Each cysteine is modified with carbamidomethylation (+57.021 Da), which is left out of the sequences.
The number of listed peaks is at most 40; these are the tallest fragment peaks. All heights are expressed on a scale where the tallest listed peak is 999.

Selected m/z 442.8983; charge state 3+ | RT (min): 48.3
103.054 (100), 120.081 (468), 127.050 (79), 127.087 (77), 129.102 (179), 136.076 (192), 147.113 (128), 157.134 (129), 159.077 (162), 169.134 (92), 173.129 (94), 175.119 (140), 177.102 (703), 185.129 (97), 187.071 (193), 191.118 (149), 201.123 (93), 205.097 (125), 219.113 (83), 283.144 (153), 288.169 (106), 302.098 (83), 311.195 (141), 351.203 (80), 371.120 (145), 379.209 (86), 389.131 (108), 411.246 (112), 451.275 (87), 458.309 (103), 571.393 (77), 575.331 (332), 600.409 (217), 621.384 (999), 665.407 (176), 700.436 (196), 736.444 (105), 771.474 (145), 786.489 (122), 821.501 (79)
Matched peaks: [(175.119, "y1+ +R"), (411.246, "y3+ +HV"), (621.384, "y5+ +PL"), (311.195, "y5++"), (821.501, "y7+ +SI"), (205.097, "b2+ +GF"), (177.102, "a2+"), (302.098, "internal-DAD"), (389.131, "internal-DADS"), (120.081, "immonium F")]
Top hit: GFDADSIPLHVR
ID confidence: 90%
Modifications: none | Formula: C59H91N17O18 | Theoretical neutral mass: 1325.6728 Da | Mass error: +0.2 ppm | Backbone bonds with an ion: 5 of 11 | From protein: ABC-type tungstate transport system, ATP-binding protein (SMUL_2863, A0AA86E0S2) | Protein positions: 63-74 | Precursor neutral mass: 1325.673 Da

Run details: Species listed for the study: Sulfurospirillum multivorans and Sulfurospirillum cavolei NBRC 109482. The sample: material: cells; extract: crude extract, short SDS gel cleanup. Digestion was done with trypsin. Peptides were fragmented with HCD and the spectra were recorded on Orbitrap Fusion.